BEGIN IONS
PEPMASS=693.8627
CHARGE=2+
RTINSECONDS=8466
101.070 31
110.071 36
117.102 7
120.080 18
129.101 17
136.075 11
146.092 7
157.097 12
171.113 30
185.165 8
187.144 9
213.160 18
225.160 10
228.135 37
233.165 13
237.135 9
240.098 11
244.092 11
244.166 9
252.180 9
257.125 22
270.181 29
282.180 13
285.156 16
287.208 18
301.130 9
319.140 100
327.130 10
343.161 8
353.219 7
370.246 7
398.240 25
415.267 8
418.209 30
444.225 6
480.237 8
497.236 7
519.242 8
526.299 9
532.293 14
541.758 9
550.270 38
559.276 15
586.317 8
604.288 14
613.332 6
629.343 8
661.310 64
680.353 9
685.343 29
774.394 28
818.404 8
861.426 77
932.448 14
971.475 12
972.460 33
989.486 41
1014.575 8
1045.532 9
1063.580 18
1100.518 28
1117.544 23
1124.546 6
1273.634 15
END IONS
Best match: LGVQQSLGWVHY 99%
Formula: C65H95N17O17
Precursor error: +1.2 ppm
Protein: Cyclin-dependent kinases regulatory subunit 2 (CKS2, P33552)
Location: 46-57
Taxon: Homo sapiens
Measured neutral mass: 1385.711 Da
Order not fixed by the main ion series: H11-Y12
Fragment assignments:
ion	m/z
Q immonium	101.070
H immonium	110.071
int GV-CO	129.101
Y immonium	136.075
int GV	157.097
b2	171.113
int VQ	228.135
int VH	237.135
int QQ	257.125
b3	270.181
int GVQ	285.156
y2-H2O	301.130
y2	319.140
a4	370.246
b4	398.240
y3	418.209
int SLGW	444.225
int GWVH	480.237
b5	526.299
y9-H2O++	550.270
y9++	559.276
y4	604.288
b6	613.332
y5	661.310
prec-NH3++	685.343
y6	774.394
y7	861.426
y8-H2O	971.475
y8-NH3	972.460
y8	989.486
y9-NH3	1100.518
y9	1117.544
y11	1273.634

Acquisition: The sample material stems from Homo sapiens. Conditions of this sample: material: cells; strain: 143B.TK- and its rho0 derivative (mixed); method: SILAC labelling, Q Exactive; silac mix: rho0 cells versus parental 143B.TK- cells. How were the ions fragmented? By HCD.